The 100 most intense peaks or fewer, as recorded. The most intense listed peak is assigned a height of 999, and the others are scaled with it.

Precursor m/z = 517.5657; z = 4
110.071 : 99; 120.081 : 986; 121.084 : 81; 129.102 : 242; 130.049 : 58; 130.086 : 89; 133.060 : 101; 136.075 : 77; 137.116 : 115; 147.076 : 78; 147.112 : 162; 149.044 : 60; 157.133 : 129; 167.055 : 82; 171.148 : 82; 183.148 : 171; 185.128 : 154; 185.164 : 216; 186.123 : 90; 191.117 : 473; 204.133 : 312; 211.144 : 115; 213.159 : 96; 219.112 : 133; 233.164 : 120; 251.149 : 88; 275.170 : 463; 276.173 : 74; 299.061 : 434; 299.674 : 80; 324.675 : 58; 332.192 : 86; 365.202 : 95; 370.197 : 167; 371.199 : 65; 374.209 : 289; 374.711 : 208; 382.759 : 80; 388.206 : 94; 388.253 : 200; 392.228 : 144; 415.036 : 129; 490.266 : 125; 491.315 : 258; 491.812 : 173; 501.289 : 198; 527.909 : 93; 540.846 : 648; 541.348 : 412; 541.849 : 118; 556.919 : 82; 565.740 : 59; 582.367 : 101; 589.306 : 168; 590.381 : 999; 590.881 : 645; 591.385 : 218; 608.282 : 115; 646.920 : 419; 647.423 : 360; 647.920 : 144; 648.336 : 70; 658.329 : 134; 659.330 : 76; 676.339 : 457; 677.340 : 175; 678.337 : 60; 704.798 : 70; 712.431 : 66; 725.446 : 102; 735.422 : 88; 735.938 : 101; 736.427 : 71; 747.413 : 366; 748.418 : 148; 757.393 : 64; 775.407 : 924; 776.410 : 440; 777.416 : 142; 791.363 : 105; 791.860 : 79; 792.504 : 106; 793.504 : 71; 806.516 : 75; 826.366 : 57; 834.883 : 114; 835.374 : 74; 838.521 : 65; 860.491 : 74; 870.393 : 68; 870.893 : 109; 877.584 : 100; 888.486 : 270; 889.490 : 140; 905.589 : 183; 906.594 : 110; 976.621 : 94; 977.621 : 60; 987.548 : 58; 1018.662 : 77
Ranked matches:
* FLRGDSVIVVLRNPLIAGK (near certain)
Monoisotopic mass: 2066.2364 Da; Precursor mass error: -1.3 ppm; Explained intensity: 66%; Backbone bonds with an ion: 12 of 18
Identified fragments: 120.081 = immonium F | 121.084 = immonium F iso1 | 129.102 = y1-H2O | 130.086 = y1-NH3 | 147.112 = y1 | 157.133 = internal-IA-CO | 183.148 = internal-PL-CO | 185.128 = internal-IA | 185.164 = internal-VI-CO | 186.123 = y2-H2O | 204.133 = y2 | 211.144 = internal-PL | 213.159 = internal-VI | 233.164 = a2 | 275.170 = y3 | 276.173 = y3 iso1 | 388.206 = b7++ | 388.253 = y4 | 491.315 = y9++ | 491.812 = y9++ iso1 | 540.846 = y10++ | 541.348 = y10++ iso1 | 541.849 = y10++ iso2 | 589.306 = b5 | 590.381 = y11++ | 590.881 = y11++ iso1 | 591.385 = y11++ iso2 | 646.920 = y12++ | 647.423 = y12++ iso1 | 647.920 = y12++ iso2 | 658.329 = b6-H2O | 659.330 = b6-H2O iso1 | 676.339 = b6 | 677.340 = b6 iso1 | 712.431 = y7 | 735.422 = b13++ | 747.413 = a7 | 748.418 = a7 iso1 | 757.393 = b7-H2O | 775.407 = b7 | 776.410 = b7 iso1 | 777.416 = b7 iso2 | 860.491 = a8 | 888.486 = b8 | 889.490 = b8 iso1 | 987.548 = b9

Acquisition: Taxonomy: Homo sapiens. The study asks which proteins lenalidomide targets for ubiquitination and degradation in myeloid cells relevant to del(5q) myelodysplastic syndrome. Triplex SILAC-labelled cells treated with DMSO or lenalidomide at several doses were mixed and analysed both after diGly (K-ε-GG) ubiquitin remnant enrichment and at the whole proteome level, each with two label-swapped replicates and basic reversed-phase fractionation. Sample details: extract: whole proteome; method: triplex SILAC (light/medium/heavy), basic reversed-phase fractionation, Q Exactive; silac mix: light lenalidomide 1 uM, medium lenalidomide 10 uM, heavy DMSO; fraction: 14. Note that fragmentation was by HCD.